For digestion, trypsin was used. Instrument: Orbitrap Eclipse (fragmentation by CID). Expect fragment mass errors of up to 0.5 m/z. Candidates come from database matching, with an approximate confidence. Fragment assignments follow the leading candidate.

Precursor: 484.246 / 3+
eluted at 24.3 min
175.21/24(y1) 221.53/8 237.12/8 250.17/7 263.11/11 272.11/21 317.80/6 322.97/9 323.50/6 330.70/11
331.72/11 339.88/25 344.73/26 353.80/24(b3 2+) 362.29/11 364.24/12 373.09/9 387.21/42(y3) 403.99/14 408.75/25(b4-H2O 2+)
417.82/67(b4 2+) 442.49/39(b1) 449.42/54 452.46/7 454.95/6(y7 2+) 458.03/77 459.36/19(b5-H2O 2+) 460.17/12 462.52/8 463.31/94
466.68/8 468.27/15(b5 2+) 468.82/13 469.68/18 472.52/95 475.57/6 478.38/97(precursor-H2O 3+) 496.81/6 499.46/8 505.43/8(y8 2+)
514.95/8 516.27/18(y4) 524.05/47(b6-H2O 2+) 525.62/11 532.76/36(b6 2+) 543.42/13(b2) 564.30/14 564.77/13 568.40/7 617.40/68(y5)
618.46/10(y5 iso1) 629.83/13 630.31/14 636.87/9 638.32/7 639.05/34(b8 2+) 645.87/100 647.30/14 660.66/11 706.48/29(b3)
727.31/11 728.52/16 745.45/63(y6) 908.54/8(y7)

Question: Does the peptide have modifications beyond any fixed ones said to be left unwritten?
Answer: Yes, namely a TMTpro tag on the N-terminus.

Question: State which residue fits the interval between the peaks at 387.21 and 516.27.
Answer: A residue mass of 129.04, that of glutamate (E), matches the observed gap of 129.06.

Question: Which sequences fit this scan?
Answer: [+304.2071]-HTYQTEPDR
Assignment confidence: high

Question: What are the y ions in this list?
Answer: y1, y3, y4, y5, y6, y7 and y8.

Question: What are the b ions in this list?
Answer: b1, b2, b3, b4, b5, b6 and b8.

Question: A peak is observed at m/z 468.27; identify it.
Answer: m/z 468.27 is assigned as b5 2+, that is, the first 5 residues (HTYQT), charge 2+.